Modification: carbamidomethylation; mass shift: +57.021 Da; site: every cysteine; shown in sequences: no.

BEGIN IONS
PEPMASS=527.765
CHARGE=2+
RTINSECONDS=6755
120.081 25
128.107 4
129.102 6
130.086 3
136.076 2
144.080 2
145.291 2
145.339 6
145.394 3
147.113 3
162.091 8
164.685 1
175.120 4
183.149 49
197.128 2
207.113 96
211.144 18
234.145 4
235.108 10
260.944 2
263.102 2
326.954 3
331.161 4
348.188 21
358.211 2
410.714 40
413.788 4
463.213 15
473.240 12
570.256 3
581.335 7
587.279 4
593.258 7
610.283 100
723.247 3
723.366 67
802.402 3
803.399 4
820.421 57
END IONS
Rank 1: SFPLFDNSK
Chance of being right: 0.99
Formula: C49H71N11O15
Calculated mass: 1053.5131 Da
Share of listed intensity explained: 91%
Observed mass: 1053.515 Da
Assigned peaks: 120.081 is immonium F | 129.102 is y1-H2O | 130.086 is y1-NH3 | 147.113 is y1 | 183.149 is int(PL-CO) | 207.113 is a2 | 211.144 is int(PL) | 234.145 is y2 | 235.108 is b2 | 263.102 is int(FD) | 331.161 is y3-NH3 | 348.188 is y3 | 358.211 is int(FPL) | 410.714 is y7 2+ | 463.213 is y4 | 473.240 is int(PLFD) | 587.279 is int(PLFDN) | 593.258 is y5-NH3 | 610.283 is y5 | 723.366 is y6 | 802.402 is y7-H2O | 803.399 is y7-NH3 | 820.421 is y7

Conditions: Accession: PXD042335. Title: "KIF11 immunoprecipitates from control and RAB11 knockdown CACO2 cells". The sample comes from Homo sapiens. The sample: strain: Caco2; material: cell lysate immunoprecipitate; genotype: RAB11 knockdown; treatment: anti-KIF11 immunoprecipitation. Cleaved with trypsin. Acquired on Q Exactive HF with HCD.